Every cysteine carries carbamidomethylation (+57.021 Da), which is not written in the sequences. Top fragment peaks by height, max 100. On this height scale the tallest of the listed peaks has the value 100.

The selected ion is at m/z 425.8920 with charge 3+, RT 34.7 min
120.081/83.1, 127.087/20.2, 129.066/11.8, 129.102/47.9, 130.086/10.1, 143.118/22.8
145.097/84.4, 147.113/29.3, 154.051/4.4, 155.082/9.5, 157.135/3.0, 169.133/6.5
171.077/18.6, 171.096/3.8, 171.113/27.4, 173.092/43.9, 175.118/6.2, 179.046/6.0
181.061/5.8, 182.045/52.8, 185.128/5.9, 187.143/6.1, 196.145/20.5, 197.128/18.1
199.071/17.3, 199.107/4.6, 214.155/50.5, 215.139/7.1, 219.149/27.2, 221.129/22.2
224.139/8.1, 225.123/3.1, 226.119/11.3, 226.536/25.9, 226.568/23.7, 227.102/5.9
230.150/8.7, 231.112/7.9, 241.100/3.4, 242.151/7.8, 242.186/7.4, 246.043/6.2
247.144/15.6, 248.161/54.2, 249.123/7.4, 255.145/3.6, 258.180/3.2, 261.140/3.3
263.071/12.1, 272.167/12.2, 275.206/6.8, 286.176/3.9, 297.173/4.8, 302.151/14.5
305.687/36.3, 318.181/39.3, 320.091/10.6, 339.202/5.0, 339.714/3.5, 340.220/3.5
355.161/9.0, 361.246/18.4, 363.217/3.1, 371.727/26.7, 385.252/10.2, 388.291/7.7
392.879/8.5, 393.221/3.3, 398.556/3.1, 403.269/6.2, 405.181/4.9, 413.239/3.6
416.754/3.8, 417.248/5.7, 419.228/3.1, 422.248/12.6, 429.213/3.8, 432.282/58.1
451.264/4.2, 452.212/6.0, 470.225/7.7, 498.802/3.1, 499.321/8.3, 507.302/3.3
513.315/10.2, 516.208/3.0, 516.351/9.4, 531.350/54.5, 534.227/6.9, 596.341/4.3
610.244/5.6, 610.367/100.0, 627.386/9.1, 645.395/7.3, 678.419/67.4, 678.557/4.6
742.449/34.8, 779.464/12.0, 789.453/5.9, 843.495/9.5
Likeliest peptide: DM(+15.99)GLTPEQLKK (fairly confident)
Mods: oxidation on M2
Elemental formula: C54H94N14O19S
Monoisotopic mass: 1274.6540 Da
Matched intensity: 18%
Bonds covered: 9 of 10
Source protein: fumarate reductase (NADH) (FOMPIDRAFT_1025451, S8FCR1)
Position in protein: 342-352
Fragment ions: 129.102 y1-H2O | 130.086 y1-NH3 | 147.113 y1 | 199.071 b2-CH4SO | 258.180 y2-NH3 | 263.071 b2 | 275.206 y2 | 320.091 b3 | 363.217 y6-NH3++ | 371.727 y6++ | 388.291 y3 | 413.239 y7-H2O++ | 422.248 y7++ | 470.225 b5-CH4SO | 499.321 y4-NH3 | 507.302 y9++ | 516.208 b5-H2O | 516.351 y4 | 534.227 b5 | 627.386 y5-H2O | 645.395 y5 | 742.449 y6 | 843.495 y7
Another precursor seems to contribute: ATFVAITK/2 at m/z 425.76, with 173.092 b2 | 248.161 y2 | 361.246 y3 | 419.228 b4 | 432.282 y4 | 531.350 y5 | 678.419 y6 | 779.464 y7

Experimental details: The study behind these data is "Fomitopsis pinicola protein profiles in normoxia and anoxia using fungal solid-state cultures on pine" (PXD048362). Species: Fomitopsis pinicola. Peptides were produced with trypsin as the protease. The instrument used was Orbitrap Exploris 480.